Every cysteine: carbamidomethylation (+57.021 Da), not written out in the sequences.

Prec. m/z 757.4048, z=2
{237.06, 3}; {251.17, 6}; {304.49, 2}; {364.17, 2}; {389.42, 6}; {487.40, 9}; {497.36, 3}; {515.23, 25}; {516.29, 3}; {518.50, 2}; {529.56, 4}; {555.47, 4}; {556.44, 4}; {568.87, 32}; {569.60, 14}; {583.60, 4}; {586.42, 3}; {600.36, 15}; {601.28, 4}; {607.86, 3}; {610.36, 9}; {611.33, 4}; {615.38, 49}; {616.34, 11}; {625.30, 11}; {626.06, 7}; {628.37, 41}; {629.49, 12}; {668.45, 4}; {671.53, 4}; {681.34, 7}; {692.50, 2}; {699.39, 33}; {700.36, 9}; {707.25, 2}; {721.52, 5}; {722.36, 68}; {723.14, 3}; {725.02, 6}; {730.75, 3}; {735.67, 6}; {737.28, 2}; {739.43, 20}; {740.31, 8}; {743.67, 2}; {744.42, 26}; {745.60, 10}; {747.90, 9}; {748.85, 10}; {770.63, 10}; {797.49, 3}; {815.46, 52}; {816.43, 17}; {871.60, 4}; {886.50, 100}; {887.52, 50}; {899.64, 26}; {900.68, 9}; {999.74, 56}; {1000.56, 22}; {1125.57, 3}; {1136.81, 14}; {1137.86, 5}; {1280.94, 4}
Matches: {"TYLHLAAEPELTR": 0.99}
PTMs: none; Intensity explained: 74%; Cleavages seen: 8 of 12; Source protein: Alanine dehydrogenase (HNR31_001177, A0A7V9Z5G0); Location: 93-105; Taxon: Thermaerobacillus caldiproteolyticus; Observed mass: 1512.795 Da; Termini: one end was not made by the enzyme
Annotation:
  389.42 y3 +LTR
  615.38 y5 +PE
  744.42 y6 +E
  815.46 y7 +A
  886.50 y8 +A
  999.74 y9 +L
  1136.81 y10 +H
  568.87 y10(2+)
  625.30 y11(2+) +L
  515.23 b4
  628.37 b5 +L
  699.39 b6 +A
  899.64 b8 +AE
  1125.57 b10 +PE
  797.49 y7-H2O
  497.36 b4-H2O
  610.36 b5-H2O
  681.34 b6-H2O
  237.06 a2
  487.40 a4
  600.36 a5
  516.29 b4+i
  611.33 b5-H2O+i
  616.34 y5+i
  629.49 b5+i
  700.36 b6+i
  745.60 y6+i
  816.43 y7+i
  887.52 y8+i
  900.68 b8+i
  1000.56 y9+i
  1137.86 y10+i

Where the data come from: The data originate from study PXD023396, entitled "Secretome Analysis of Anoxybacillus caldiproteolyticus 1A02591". The specimen is from Thermaerobacillus caldiproteolyticus. Proteolysis was carried out with trypsin. Mass spectrometer LTQ Orbitrap Elite, fragmentation CID. The fragment scans are low resolution (about ±0.5 m/z).